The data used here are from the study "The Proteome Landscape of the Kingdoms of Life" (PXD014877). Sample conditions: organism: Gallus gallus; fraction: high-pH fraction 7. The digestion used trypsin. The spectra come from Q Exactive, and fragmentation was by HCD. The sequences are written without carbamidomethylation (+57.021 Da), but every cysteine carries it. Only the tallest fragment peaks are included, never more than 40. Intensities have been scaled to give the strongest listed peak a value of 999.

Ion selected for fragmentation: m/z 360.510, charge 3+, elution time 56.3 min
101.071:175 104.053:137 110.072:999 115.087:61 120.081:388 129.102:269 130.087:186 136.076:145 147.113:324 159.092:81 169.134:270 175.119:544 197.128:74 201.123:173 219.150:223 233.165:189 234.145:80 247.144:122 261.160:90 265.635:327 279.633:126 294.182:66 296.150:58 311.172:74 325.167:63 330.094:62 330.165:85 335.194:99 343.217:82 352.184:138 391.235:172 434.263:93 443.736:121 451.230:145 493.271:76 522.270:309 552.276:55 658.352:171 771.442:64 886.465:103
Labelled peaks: 175.12: y1+ +R, 451.23: y3+ +FE, 522.27: y4+ +A, 330.17: y5++ +H, 279.63: b4++, 296.15: a2+, 110.07: imm(H), 120.08: imm(F), 159.09: imm(W)
Leading candidate: HWPHAFER
Confidence: 95%
Mods: none | Chemical formula: C51H66N16O11 | Cleavages seen: 4 of 7 | Species: Gallus gallus | Peptide ends: one end was not made by the enzyme